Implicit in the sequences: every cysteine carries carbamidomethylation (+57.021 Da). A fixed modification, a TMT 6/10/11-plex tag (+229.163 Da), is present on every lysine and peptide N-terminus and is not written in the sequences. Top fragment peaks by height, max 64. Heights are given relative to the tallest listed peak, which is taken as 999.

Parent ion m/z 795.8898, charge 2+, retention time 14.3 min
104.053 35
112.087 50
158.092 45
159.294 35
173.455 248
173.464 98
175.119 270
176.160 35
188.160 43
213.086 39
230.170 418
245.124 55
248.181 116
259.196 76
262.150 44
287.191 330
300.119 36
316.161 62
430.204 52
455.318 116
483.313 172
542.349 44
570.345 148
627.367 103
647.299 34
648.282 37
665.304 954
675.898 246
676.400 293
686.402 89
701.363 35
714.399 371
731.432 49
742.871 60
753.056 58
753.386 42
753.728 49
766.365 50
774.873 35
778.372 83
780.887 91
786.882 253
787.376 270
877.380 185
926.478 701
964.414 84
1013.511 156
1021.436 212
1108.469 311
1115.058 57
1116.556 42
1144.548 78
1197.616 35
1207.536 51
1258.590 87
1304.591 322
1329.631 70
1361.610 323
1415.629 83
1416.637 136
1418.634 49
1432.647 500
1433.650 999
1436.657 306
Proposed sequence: GPVSGSPDSMNASR [99%]
PTMs: only the fixed ones; Intensity explained: 61%; Bond coverage: 12 of 13; From protein: Inhibitor of nuclear factor kappa-B kinase subunit beta (IKBKB, O14920); Residues: 667-680; Species: Homo sapiens; Precursor neutral mass: 1589.765 Da; Residues the ladder does not order: P7-D8
Matched peaks:
  175.119 y1
  262.150 y2
  665.304 y6
  877.380 y8
  964.414 y9
  1021.436 y10
  1108.469 y11
  1207.536 y12
  1304.591 y13
  287.191 b1
  483.313 b3
  570.345 b4
  627.367 b5
  714.399 b6
  926.478 b8
  1013.511 b9
  1144.548 b10
  1258.590 b11
  1329.631 b12
  158.092 y1-NH3
  245.124 y2-NH3
  316.161 y3-NH3
  430.204 y4-NH3
  647.299 y6-H2O
  648.282 y6-NH3
  259.196 a1
  455.318 a3
  542.349 a4
  686.402 a6
  1116.556 a10
  786.882 precursor-H2O^2
  787.376 precursor-NH3^2
  213.086 int PD
  300.119 int SPD
  104.053 imm M
  112.087 imm R-NH3
  230.170 tag ion

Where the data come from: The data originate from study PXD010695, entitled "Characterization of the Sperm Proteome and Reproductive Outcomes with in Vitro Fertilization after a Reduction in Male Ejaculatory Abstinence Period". Organism(s): Homo sapiens. The sample: material: sperm from semen; clinical group: normal. Digested with trypsin. The mass spectrometer used was Orbitrap Fusion, with HCD as the fragmentation method.